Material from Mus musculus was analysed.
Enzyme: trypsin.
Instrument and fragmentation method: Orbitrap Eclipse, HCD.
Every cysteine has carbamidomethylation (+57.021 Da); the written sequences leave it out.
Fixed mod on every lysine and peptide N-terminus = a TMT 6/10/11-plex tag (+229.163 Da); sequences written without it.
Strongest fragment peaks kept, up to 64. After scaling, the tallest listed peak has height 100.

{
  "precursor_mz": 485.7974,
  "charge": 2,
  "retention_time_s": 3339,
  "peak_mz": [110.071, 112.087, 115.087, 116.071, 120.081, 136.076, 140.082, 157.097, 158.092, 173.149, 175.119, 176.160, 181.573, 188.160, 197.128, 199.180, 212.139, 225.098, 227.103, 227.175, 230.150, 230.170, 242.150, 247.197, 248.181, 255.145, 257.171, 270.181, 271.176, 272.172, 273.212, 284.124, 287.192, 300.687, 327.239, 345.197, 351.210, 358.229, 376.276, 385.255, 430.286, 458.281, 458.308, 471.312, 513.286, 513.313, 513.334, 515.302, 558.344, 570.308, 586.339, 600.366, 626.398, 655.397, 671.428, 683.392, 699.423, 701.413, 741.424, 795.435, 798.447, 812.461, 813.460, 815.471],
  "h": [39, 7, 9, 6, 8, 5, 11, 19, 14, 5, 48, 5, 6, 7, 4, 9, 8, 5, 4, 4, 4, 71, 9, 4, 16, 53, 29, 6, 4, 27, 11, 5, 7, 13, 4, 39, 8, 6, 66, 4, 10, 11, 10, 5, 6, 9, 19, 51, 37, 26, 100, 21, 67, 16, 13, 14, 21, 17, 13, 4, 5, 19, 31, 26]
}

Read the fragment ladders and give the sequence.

Precursor record: m/z 485.7974 | charge 2+ | neutral mass 969.580 Da.

From a start of water plus a proton (19.018), the y ions read from the C-terminal end:
y1 175.119: +156.101 = R
y2 272.172: +97.053 = P
y3 385.255: +113.083 = L/I
y? 513.313: +128.058 = possibly Q, or A + G
y? 626.398: +113.085 = L/I
Last y ion to MH+: 344.19 = D with the terminal +229.16

b ions read from the N-terminal end; the starting point is a proton (1.007):
b1 345.197: +344.190 = D with the terminal +229.16
b2 458.281: +113.084 = L/I
b3 515.302: +57.021 = G
b4 586.339: +71.037 = A
b5 699.423: +113.084 = L/I
Difference between MH+ less water and the last b ion: 253.15 = possibly P + R

So the match is DIGAIPR, and its mass works out to 969.581 Da. Telling L from I takes more than these masses.

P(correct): 0.99
What each peak is: 586.339 b4, 230.170 cleaved tag, 626.398 y6, 255.145 y2-17, 515.302 b3, 175.119 y1, 345.197 b1, 558.344 a4, 272.172 y2, 699.423 b5, 158.092 y1-17, 671.428 a5, 458.281 b2, 430.286 a2, 242.150 internal IGA, 513.313 y5, 112.087 R-17 immonium, 385.255 y3